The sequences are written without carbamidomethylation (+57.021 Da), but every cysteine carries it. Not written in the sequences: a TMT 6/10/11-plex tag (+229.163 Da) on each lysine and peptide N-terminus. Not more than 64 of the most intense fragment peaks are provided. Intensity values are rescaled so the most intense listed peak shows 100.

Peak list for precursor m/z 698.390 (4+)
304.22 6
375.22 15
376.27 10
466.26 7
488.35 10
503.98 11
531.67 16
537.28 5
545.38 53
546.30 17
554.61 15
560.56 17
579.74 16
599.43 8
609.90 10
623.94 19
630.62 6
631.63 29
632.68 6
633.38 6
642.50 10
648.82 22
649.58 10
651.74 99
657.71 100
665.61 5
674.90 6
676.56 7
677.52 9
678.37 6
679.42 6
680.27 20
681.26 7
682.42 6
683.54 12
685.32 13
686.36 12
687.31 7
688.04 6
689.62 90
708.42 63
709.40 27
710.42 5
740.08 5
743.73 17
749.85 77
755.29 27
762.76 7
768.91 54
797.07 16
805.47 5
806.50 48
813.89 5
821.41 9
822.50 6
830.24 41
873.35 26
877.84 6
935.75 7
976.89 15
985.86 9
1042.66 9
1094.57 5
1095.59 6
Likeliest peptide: VPSPHLSHLVVLTSGDTLYGLAER
P(correct): 0.99
Alternative assignments: none found
Monoisotopic mass: 2789.5279 Da
Backbone bonds with an ion: 13 of 23
Precursor neutral mass: 2789.531 Da
Matched peaks:
304.22,y(2)
375.22,y(3)
488.35,y(4)
503.98,b(12)(3+)
545.38,y(5)
546.30,y(5) 13C
599.43,b(9)(2+)
623.94,b(16)(3+)
648.82,b(10)(2+)
657.71,b(17)(3+)
708.42,y(6)
709.40,y(6) 13C
749.85,b(19)(3+)
755.29,b(12)(2+)
768.91,b(20)(3+)
805.47,b(13)(2+)
806.50,b(21)(3+)
821.41,y(7)
822.50,y(7) 13C
830.24,b(22)(3+)
877.84,b(15)(2+)
985.86,b(17)(2+)
1094.57,y(10)

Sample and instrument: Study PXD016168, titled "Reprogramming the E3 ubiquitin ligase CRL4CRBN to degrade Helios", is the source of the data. Sample origin: Homo sapiens. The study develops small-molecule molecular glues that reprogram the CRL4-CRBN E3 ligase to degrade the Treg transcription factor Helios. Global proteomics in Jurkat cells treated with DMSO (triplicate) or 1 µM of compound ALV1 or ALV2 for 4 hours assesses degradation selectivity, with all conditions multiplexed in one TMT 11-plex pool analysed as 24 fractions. The sample: run type: fraction series; strain: Jurkat; material: cells; health: T-cell acute lymphoblastic leukemia cell line; time: 4 hours; tmt channels: vehicle (DMSO) x3, ALV1 1 µM, ALV2 1 µM; fraction: 24. The enzyme used for digestion was trypsin. These are CID spectra acquired on Orbitrap Fusion Lumos. Low-resolution MS/MS; allow 0.5 m/z on fragment masses.